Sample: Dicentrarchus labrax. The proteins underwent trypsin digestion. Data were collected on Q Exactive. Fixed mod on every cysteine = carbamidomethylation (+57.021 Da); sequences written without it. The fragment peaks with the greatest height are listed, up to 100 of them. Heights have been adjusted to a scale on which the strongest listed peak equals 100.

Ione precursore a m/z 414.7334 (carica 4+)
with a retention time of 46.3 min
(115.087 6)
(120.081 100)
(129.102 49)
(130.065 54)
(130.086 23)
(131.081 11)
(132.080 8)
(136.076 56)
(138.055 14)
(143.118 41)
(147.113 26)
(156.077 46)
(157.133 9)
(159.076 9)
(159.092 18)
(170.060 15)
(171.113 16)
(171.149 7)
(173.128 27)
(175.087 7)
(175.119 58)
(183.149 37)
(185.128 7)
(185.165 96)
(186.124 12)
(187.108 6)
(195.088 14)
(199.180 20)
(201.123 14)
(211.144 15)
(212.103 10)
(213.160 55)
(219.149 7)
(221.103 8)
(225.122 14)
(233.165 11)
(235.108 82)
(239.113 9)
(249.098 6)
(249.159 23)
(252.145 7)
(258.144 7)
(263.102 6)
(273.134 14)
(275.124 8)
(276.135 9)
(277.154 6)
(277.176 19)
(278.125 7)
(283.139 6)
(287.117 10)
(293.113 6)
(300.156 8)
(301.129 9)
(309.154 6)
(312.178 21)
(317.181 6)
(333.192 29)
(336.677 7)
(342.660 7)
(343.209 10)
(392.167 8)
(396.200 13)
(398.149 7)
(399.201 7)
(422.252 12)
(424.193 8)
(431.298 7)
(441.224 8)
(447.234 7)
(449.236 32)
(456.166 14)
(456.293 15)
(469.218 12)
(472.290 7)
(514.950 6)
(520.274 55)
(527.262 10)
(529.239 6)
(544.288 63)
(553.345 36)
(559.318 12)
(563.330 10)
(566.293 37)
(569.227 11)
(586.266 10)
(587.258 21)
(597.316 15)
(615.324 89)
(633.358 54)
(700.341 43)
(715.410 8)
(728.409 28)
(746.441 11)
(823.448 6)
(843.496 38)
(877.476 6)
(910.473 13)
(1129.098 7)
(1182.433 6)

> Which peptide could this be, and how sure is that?
LSAQHYLPILAHHR - confident, 99%

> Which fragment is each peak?
175.119 = y1 | 312.178 = y2 | 449.236 = y3 | 225.122 = y3^2 | 520.274 = y4 | 633.358 = y5 | 317.181 = y5^2 | 746.441 = y6 | 843.496 = y7 | 422.252 = y7^2 | 728.409 = y12^2 | 514.950 = y13^3 | 201.123 = b2 | 700.341 = b6 | 910.473 = b8 | 447.234 = b8-NH3^2 | 173.128 = a2 | 424.193 = int SAQH | 136.076 = Y immonium

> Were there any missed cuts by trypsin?
Zero.

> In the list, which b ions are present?
b2, b6 and b8.